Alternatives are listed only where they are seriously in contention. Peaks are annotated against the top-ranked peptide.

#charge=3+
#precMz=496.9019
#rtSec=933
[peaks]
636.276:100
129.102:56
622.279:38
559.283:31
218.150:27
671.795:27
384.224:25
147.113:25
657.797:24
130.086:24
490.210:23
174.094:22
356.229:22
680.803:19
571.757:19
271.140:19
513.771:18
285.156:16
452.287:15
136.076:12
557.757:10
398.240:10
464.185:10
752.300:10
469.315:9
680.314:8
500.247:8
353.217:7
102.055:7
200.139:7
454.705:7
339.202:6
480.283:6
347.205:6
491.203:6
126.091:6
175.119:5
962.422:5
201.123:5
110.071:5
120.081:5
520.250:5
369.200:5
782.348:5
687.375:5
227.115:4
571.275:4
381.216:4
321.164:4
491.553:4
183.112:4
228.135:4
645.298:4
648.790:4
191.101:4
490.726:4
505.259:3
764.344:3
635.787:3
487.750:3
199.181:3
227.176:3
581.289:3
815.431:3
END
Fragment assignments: imm. E 102.055 | imm. F 120.081 | y1-18 129.102 | y1-17 130.086 | imm. Y 136.076 | y1 147.113 | y2-18 200.139 | y2-17 201.123 | y2 218.150 | b2-17 227.115 | y6(2+) 369.200 | b7(2+) 454.705 | b4 490.210 | y8(2+) 500.247 | RAYE internal 520.250 | y9(2+) 557.757 | b9(2+) 571.757 | y5 581.289 | b10(2+) 636.276 | b11(2+) 671.795 | b6 752.300 | b8-17 962.422
Best hit: SRMDFDRAYEAK [99%]
Modified residues: none; Calculated mass: 1487.6827 Da; Mass error: +0.8 ppm; Bond coverage: 7 of 11; Observed mass: 1487.684 Da

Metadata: Sample from Akkermansia muciniphila ATCC BAA-835. Experimental condition: strain: MucT (ATCC BAA-835); material: cells; medium: basal medium; treatment: vehicle control; time: 21 h. Digested with trypsin. The spectra come from Orbitrap Exploris 480, and fragmentation was by HCD.